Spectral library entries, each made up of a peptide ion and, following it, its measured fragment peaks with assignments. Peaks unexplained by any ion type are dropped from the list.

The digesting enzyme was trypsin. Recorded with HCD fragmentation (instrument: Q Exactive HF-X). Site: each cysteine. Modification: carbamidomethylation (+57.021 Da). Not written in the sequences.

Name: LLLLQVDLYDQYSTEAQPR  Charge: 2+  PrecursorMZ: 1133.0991
101.073 = 12 = imm Q
175.122 = 22 = y1
199.183 = 51 = a2
227.179 = 100 = b2
272.176 = 47 = y2
340.265 = 60 = b3
355.239 = 17 = int(LLQ)
400.238 = 12 = y3
453.352 = 12 = b4
468.327 = 12 = int(LLLQ)
471.277 = 18 = y4
581.413 = 13 = b5
788.403 = 32 = y7
951.468 = 21 = y8
954.965 = 13 = y16-NH3++
1079.528 = 24 = y9
1357.622 = 41 = y11
1470.697 = 19 = y12
1585.739 = 49 = y13
1684.802 = 21 = y14
Confidence: good